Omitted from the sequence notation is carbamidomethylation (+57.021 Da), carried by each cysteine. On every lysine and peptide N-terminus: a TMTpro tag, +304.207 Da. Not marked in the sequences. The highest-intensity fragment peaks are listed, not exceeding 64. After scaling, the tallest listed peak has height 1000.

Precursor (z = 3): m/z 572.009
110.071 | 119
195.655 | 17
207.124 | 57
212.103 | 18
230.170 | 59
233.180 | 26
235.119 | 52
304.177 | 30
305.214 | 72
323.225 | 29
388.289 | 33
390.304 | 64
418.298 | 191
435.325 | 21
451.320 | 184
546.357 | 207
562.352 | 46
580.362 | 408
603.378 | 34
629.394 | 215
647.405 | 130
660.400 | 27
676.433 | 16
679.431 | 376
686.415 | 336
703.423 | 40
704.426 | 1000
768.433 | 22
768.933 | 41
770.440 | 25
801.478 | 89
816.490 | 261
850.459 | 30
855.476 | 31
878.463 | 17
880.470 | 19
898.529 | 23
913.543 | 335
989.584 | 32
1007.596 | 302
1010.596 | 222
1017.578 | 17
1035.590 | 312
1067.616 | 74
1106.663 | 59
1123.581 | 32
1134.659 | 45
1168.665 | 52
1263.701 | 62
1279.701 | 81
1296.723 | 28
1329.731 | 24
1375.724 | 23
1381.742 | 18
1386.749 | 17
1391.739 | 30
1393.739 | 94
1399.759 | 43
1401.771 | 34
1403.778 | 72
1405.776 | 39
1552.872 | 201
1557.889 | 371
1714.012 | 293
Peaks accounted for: {"y1": 451.32, "y2": 580.36, "y3": 679.43, "y4": 816.49, "y5": 913.54, "y6": 1010.60, "y7": 1067.62, "y8": 1168.67, "y9": 1296.72, "b1": 418.30, "b2": 546.36, "b3": 647.41, "b4": 704.43, "b5": 801.48, "b6": 898.53, "b7": 1035.59, "b8": 1134.66, "b9": 1263.70, "y2-H2O": 562.35, "y9-NH3": 1279.70, "b3-H2O": 629.39, "b4-H2O": 686.42, "b7-H2O": 1017.58, "a1": 390.30, "a4": 676.43, "a7": 1007.60, "a8": 1106.66, "parent": 1714.01, "int PH-CO": 207.12, "int PH": 235.12, "imm(H)": 110.07, "cleaved tag": 305.21}
Match: IQTGPPHVEK, secure
Modified residues: only the fixed ones | Molecular formula: C65[13C]14H130N16[15N]4O21 | Share of listed intensity explained: 79% | Bonds covered: 9 of 9 | Source protein: 5-oxoprolinase (Oplah, P97608) | Protein positions: 652-661 | Species: Rattus norvegicus | Observed mass: 1713.005 Da | Residues whose order the peaks leave open: none

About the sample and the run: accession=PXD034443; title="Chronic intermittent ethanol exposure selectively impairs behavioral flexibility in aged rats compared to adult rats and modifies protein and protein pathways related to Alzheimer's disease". Derived from Rattus norvegicus. Recorded for this sample: material: hippocampus; time: young adult (8 weeks old at start); tmt mix: ethanol gavage and water gavage rats; fraction: 5. The peptides come from proteins digested with trypsin. Acquired on Q Exactive HF.